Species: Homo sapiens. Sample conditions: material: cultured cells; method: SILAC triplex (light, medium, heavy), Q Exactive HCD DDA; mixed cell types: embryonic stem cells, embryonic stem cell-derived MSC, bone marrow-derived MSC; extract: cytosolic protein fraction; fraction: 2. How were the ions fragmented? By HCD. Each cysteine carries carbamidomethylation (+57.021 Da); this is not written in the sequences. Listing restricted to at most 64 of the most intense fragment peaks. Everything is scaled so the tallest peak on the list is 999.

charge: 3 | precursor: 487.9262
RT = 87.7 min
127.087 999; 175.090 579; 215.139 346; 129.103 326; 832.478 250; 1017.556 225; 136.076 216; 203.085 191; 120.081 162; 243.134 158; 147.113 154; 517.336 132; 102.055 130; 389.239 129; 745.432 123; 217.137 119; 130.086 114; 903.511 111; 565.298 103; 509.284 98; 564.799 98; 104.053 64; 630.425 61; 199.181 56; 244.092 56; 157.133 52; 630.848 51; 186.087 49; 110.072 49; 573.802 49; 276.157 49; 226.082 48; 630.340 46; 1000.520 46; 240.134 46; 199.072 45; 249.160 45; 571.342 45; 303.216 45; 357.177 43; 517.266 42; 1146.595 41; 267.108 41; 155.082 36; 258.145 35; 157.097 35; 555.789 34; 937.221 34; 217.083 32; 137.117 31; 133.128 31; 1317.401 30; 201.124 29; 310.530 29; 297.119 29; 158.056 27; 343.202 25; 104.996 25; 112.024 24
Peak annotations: 102.055 [imm. E], 104.053 [imm. M], 129.103 [y1-H2O], 130.086 [y1-NH3], 147.113 [y1], 175.090 [a2], 186.087 [internal NA], 203.085 [b2], 215.139 [internal LE-CO], 226.082 [internal EN-H2O], 243.134 [internal LE], 244.092 [internal EN], 258.145 [y2-H2O], 276.157 [y2], 357.177 [internal LEN], 389.239 [y3], 509.284 [y9²⁺], 517.336 [y4], 564.799 [y10-H2O²⁺], 565.298 [y10-NH3²⁺], 573.802 [y10²⁺], 630.340 [y11²⁺], 630.425 [y5], 745.432 [y6], 832.478 [y7], 903.511 [y8], 1000.520 [y9-NH3], 1017.556 [y9], 1146.595 [y10]
Sequence: AMLENASDIKLEK
Certainty: high
Other candidates: none
PTMs: none | Formula: C62H108N16O22S | Calculated mass: 1460.7545 Da | Error: +1.6 ppm | Intensity explained: 61% | Bond coverage: 11 of 12 | Protein: ATP-binding cassette sub-family F member 1 (ABCF1, Q8NE71) | Residues: 296-308 | Protein's organism: Homo sapiens | Observed mass: 1460.757 Da | Residues the ladder does not order: A1-M2